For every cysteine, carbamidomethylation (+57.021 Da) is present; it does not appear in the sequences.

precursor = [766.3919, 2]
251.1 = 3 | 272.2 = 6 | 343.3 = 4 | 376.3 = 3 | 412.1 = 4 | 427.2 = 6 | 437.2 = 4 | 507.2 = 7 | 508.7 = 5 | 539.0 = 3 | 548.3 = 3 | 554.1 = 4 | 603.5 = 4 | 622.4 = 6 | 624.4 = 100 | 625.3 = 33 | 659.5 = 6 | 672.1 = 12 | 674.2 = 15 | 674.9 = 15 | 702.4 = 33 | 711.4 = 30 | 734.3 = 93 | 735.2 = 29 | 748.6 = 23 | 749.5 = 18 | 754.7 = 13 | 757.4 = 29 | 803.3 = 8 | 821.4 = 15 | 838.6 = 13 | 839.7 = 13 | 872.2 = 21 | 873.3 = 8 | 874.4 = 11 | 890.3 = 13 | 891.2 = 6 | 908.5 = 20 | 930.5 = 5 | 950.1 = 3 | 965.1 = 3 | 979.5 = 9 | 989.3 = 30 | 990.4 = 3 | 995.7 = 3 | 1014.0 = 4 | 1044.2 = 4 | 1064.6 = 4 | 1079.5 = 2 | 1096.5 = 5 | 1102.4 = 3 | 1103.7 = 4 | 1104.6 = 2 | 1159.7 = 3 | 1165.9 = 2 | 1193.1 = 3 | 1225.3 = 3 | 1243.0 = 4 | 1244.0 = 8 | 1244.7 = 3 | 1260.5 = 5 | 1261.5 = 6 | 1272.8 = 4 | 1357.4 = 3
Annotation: 343.3 is y3+ +APR | 624.4 is y6+ +PPS | 711.4 is y7+ +S | 874.4 is y8+ +Y | 989.3 is y9+ +D | 674.2 is y13++ | 821.4 is b8+ | 908.5 is b9+ +S | 803.3 is b8-H2O+ | 890.3 is b9-H2O+ | 757.4 is parent-H2O++ | 625.3 is y6+ iso1 | 891.2 is b9-H2O+ iso1 | 990.4 is y9+ iso1
Peptide: ALSTGLDYSPPSAPR
Confidence: 0.99
Alternative assignments: none close
Mods: none
Calculated monoisotopic mass: 1530.7678 Da
Bond coverage: 6 of 14
From protein: Ataxin-1 (ATXN1, P54253)
Residues: 80-94
Organism: Homo sapiens
Residues the ladder does not order: A1-L2, S3-L6, P10-S12, A13-R15

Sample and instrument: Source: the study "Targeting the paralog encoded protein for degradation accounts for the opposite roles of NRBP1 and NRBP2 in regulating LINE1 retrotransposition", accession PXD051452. The analysed material came from Homo sapiens. The study asks how the paralogous pseudokinases NRBP1 and NRBP2 regulate LINE1 retrotransposition. Endogenous NRBP1/2 was immunoprecipitated from MCF-7 cells with an antibody recognising both proteins and compared with a normal rabbit IgG control, in three replicates, to define the interactome. Sample conditions: strain: MCF-7; material: cells; extract: immunoprecipitate, in-gel trypsin digest. The proteins were cleaved with trypsin. MS2 resolution: low (0.5 m/z tolerance).